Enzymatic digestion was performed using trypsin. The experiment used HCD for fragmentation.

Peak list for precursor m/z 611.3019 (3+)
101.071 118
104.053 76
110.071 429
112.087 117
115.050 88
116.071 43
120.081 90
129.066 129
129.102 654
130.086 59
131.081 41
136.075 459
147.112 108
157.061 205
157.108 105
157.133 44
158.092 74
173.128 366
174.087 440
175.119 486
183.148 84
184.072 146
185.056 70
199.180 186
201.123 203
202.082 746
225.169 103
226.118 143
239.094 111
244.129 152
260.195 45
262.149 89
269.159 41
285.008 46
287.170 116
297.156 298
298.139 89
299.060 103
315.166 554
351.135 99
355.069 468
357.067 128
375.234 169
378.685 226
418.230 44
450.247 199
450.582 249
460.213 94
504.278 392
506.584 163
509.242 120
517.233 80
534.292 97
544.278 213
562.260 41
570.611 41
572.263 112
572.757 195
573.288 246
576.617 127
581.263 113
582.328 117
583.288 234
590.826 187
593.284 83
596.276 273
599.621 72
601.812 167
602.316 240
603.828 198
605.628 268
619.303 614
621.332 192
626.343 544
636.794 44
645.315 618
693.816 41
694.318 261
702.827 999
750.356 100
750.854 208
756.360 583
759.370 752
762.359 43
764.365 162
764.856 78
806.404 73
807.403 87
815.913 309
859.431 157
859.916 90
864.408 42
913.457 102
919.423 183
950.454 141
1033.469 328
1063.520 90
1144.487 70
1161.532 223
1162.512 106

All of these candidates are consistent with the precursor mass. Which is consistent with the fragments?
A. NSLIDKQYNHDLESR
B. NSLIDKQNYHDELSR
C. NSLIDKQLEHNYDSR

Best fit: B

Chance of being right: 0.99
Peak assignments:
  101.071 immonium Q
  110.071 immonium H
  112.087 immonium R-NH3
  136.075 immonium Y
  157.108 y1-H2O
  158.092 y1-NH3
  173.128 internal SL-CO
  174.087 a2
  175.119 y1
  184.072 b2-H2O
  185.056 b2-NH3
  201.123 internal SL
  202.082 b2
  244.129 y4-NH3^2+
  262.149 y2
  287.170 a3
  297.156 b3-H2O
  298.139 b3-NH3
  315.166 b3
  375.234 y3
  378.685 y6^2+
  460.213 y7^2+
  504.278 y4
  506.584 y12^3+
  517.233 y8^2+
  544.278 y13^3+
  572.263 y9-H2O^2+
  572.757 y9-NH3^2+
  573.288 y14^3+
  581.263 y9^2+
  605.628 p-NH3^3+
  619.303 y5
  636.794 y10-NH3^2+
  645.315 y10^2+
  693.816 y11-H2O^2+
  694.318 y11-NH3^2+
  702.827 y11^2+
  750.356 y12-H2O^2+
  750.854 y12-NH3^2+
  756.360 y6
  759.370 y12^2+
  807.403 y13-NH3^2+
  815.913 y13^2+
  859.431 y14^2+
  919.423 y7
  1033.469 y8
  1144.487 y9-NH3
  1161.532 y9